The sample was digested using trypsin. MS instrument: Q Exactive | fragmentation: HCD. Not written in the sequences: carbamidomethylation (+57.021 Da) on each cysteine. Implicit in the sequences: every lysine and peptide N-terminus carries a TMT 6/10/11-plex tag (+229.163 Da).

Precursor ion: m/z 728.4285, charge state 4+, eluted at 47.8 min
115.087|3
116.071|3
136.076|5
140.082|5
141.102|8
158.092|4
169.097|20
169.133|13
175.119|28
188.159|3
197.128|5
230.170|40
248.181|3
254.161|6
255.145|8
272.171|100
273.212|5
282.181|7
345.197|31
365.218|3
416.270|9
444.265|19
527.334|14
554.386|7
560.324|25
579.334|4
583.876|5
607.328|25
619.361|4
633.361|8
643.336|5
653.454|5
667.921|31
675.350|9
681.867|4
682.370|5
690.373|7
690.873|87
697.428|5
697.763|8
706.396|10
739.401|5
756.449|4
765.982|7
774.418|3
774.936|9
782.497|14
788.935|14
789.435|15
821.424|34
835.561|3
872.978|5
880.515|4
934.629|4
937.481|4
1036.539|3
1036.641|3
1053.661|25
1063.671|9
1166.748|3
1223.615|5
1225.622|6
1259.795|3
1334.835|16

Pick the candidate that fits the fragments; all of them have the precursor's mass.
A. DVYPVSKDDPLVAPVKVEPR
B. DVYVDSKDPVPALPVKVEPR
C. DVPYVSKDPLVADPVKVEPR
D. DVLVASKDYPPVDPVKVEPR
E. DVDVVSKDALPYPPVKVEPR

B.

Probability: 99%
Matched peaks: immonium Y (136.076) | int PA-CO (141.102) | y1-NH3 (158.092) | int PA (169.097) | int PV-CO (169.133) | y1 (175.119) | int PV (197.128) | cleaved tag (230.170) | y2-H2O (254.161) | y2-NH3 (255.145) | y2 (272.171) | int PAL (282.181) | b1 (345.197) | int PVPA (365.218) | a2 (416.270) | b2 (444.265) | y7 2+ (527.334) | int PVK (554.386) | int DSK (560.324) | a3 (579.334) | y8 2+ (583.876) | b3 (607.328) | b7 2+ (633.361) | int PVKV (653.454) | y10 2+ (667.921) | int DSKD (675.350) | b8-H2O 2+ (681.867) | b8-H2O 2+ isotope (682.370) | b8 2+ (690.873) | y15 3+ (697.428) | y15 3+ isotope (697.763) | b4 (706.396) | b9 2+ (739.401) | y12 2+ (765.982) | int PVKVE (782.497) | b10 2+ (788.935) | b10 2+ isotope (789.435) | b5 (821.424) | int PALPVK (835.561) | b12 2+ (872.978) | b18 3+ (880.515) | y7-NH3 (1036.641) | y7 (1053.661) | y8 (1166.748) | y10 (1334.835)